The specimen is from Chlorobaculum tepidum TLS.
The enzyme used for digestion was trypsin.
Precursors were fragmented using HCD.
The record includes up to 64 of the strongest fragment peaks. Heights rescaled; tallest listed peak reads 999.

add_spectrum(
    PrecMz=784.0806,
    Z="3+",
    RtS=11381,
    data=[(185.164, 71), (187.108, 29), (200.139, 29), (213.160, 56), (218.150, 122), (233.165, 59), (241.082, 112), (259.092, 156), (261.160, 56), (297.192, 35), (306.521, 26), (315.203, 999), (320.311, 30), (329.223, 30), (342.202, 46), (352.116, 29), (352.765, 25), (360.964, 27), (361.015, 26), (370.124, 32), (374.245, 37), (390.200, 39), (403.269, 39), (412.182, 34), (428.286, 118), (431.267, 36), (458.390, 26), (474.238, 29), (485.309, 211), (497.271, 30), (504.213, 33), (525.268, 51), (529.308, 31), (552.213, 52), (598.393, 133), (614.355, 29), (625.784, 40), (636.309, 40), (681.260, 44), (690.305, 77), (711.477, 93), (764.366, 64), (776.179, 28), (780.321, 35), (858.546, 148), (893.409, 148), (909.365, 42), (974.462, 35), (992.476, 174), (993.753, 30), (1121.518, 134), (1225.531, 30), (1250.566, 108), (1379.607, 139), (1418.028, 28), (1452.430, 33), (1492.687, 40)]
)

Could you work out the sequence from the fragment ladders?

Since the precursor at m/z 784.0806 has charge 3+, its neutral mass is 2349.220 Da.

The y series is read from the C-terminus and starts from water plus a proton (19.018):
y2 218.150: +199.132 = maybe A + K; order not shown
y3 315.203: +97.053 = P
y4 428.286: +113.083 = L/I
y5 485.309: +57.023 = G
y6 598.393: +113.084 = L/I
y7 711.477: +113.084 = L/I
y8 858.546: +147.069 = F
Spacing between the final y ion and MH+: 1491.68 = residues left unassigned

Start at 1.007 (a proton) and follow the b series from the N-terminus:
b2 213.160: +212.153 = maybe L/I + V; order not shown
b3 342.202: +129.042 = E
b5 636.309: +294.107 = maybe F + M(+15.99), or M + Y; order not shown
b6 764.366: +128.057 = Q
b7 893.409: +129.043 = E
b8 992.476: +99.067 = V
b9 1121.518: +129.042 = E
b10 1250.566: +129.048 = E
b11 1379.607: +129.041 = E
b12 1492.687: +113.080 = L/I

So far the sequence reads [gap 212.153]E[gap 294.107]QEVEEELFLLGLP[gap 199.132], with masses in place of the unread parts. Mass does not tell L from I, so L stands for either.

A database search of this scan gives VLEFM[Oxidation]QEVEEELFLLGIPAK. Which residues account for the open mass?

VL weighs 212.152, for the gap of 212.153.
FM[Oxidation] weighs 294.104, for the gap of 294.107.
AK weighs 199.132, for the gap of 199.132.
Calculated mass 2349.218 Da; observed 2349.220 Da.

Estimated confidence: 0.99
Labelled peaks:
218.15 y2
315.20 y3
428.29 y4
485.31 y5
598.39 y6
711.48 y7
858.55 y8
213.16 b2
342.20 b3
636.31 b5
764.37 b6
893.41 b7
992.48 b8
1121.52 b9
1250.57 b10
1379.61 b11
1492.69 b12
200.14 y2-18
297.19 y3-18
974.46 b8-18
185.16 a2
233.17 internal LF-28
241.08 internal EE-18
259.09 internal EE
261.16 internal LF
374.25 internal LFL
390.20 internal LEF
431.27 internal FLLG
504.21 internal M[Oxidation]QEV
552.21 internal EFM[Oxidation]Q